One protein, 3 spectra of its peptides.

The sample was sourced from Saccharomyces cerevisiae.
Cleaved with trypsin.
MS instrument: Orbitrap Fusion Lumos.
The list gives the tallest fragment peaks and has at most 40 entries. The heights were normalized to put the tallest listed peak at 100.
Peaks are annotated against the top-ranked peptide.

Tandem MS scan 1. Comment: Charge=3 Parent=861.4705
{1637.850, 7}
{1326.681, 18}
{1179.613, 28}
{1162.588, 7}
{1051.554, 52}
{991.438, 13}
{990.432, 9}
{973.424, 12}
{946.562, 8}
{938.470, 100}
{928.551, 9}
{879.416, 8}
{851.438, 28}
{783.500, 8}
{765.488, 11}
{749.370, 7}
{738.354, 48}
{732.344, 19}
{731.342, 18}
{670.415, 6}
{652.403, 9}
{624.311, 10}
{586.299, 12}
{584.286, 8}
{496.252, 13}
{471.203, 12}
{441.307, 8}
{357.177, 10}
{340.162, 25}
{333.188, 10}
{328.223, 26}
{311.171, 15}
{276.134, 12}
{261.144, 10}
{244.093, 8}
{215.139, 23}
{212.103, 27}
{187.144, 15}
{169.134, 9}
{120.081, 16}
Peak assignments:
- 120.081: immonium F
- 187.144: a2
- 212.103: internal PN
- 215.139: b2
- 276.134: internal FQ
- 311.171: internal PNV
- 328.223: b3
- 333.188: y3
- 441.307: b4
- 496.252: y4
- 586.299: internal PNVFQ
- 624.311: y5
- 652.403: b6-H2O
- 670.415: b6
- 738.354: y6
- 765.488: b7-H2O
- 783.500: b7
- 851.438: y7
- 928.551: b8-H2O
- 938.470: y8
- 946.562: b8
- 1051.554: y9
- 1162.588: y10-NH3
- 1179.613: y10
- 1326.681: y11
Interpretation: TLLIQTIYPNVFQISINQYGTR
Match confidence: 99%
Other contenders: none

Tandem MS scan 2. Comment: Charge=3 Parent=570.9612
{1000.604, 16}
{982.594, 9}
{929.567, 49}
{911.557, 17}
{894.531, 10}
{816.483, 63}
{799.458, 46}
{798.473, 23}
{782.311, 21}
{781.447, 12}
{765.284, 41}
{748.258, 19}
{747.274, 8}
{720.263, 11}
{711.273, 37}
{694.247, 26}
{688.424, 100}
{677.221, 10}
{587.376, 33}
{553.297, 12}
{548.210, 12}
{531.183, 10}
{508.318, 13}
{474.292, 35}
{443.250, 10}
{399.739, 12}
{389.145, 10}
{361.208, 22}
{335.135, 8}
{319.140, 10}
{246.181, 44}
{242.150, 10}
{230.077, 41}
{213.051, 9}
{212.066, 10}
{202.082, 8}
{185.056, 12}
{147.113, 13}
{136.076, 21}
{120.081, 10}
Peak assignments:
- 120.081: immonium F
- 136.076: immonium Y
- 147.113: y1
- 202.082: a2
- 212.066: b2-H2O
- 213.051: b2-NH3
- 230.077: b2
- 242.150: internal LQ
- 246.181: y2
- 319.140: internal NFG
- 335.135: internal GNY
- 361.208: y3
- 399.739: y7-H2O++
- 443.250: internal TLLD
- 474.292: y4
- 531.183: b5-NH3
- 548.210: b5
- 587.376: y5
- 688.424: y6
- 694.247: b6-NH3
- 711.273: b6
- 765.284: b7-NH3
- 782.311: b7
- 798.473: y7-H2O
- 799.458: y7-NH3
- 816.483: y7
- 911.557: y8-H2O
- 929.567: y8
- 982.594: y9-H2O
- 1000.604: y9
Interpretation: DNFGNYALQTLLDVK
Match confidence: 99%
Other contenders: none

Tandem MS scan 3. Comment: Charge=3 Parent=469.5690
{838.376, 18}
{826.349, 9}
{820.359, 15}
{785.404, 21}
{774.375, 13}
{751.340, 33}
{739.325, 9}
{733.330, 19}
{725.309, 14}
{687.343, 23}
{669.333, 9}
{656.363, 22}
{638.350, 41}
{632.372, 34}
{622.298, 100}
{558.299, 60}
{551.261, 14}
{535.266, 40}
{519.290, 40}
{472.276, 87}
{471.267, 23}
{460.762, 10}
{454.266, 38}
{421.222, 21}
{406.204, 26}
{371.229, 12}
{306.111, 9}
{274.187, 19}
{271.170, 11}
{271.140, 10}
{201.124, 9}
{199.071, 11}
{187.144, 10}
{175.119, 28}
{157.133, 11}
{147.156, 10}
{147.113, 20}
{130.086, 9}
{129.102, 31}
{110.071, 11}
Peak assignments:
- 175.119: y1
- 274.187: y2
- 371.229: b3
- 421.222: y3
- 454.266: b4-H2O
- 471.267: y4-CH4SO
- 472.276: b4
- 535.266: y4
- 558.299: y5-CH4SO
- 622.298: y5
- 638.350: b6-H2O
- 656.363: b6
- 687.343: y6-CH4SO
- 733.330: y6-H2O
- 751.340: y6
- 774.375: y7-CH4SO
- 785.404: b7
- 820.359: y7-H2O
- 838.376: y7
Interpretation: KLETPSESNM(+15.99)VR
Match confidence: 99%
Other contenders: none

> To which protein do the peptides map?
Suppressor protein MPT5 (MPT5, P39016).

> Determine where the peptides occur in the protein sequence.
KLETPSESNMVR (231-242), TLLIQTIYPNVFQISINQYGTR (279-300), DNFGNYALQTLLDVK (515-529).

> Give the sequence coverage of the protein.
Coverage = 49/859 residues = 6%.